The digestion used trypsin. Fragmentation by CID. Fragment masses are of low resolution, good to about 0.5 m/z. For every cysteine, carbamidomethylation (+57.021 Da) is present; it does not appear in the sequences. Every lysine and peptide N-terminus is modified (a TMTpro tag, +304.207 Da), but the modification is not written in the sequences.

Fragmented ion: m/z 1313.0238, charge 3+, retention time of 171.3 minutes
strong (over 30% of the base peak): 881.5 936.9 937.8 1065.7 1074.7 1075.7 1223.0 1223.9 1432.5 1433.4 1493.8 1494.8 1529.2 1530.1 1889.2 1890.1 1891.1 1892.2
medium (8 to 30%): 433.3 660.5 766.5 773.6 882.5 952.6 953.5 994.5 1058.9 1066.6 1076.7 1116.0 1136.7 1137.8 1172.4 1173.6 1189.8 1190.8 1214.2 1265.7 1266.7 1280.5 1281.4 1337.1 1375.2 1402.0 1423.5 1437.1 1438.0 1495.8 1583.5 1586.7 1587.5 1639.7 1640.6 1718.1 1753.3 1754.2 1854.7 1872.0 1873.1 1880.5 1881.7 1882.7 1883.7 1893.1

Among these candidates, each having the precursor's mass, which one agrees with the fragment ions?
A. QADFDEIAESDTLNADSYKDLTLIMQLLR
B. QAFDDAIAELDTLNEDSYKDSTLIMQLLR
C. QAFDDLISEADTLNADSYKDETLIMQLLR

B
Matched b and y ions by option: 10 for A, 29 for B and 11 for C.

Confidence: 99%
Labelled peaks: 660.5 = y5; 773.6 = y6; 1074.7 = y9; 1189.8 = y10; 1872.0 = y13; 936.9 = y13++; 994.5 = y14++; 1058.9 = y15++; 1116.0 = y16++; 1172.4 = y17++; 1223.0 = y18++; 1280.5 = y19++; 1337.1 = y20++; 1437.1 = y22++; 1529.2 = y24++; 1586.7 = y25++; 1753.3 = y28++; 433.3 = b1; 766.5 = b4; 881.5 = b5; 952.6 = b6; 1065.7 = b7; 1136.7 = b8; 1265.7 = b9; 1493.8 = b11; 1375.2 = b19++; 1432.5 = b20++; 1639.7 = b24++; 1423.5 = b20-H2O++; 882.5 = b5 13C; 953.5 = b6 13C; 1066.6 = b7 13C; 1075.7 = y9 13C; 1137.8 = b8 13C; 1190.8 = y10 13C; 1266.7 = b9 13C; 1494.8 = b11 13C; 1873.1 = y13 13C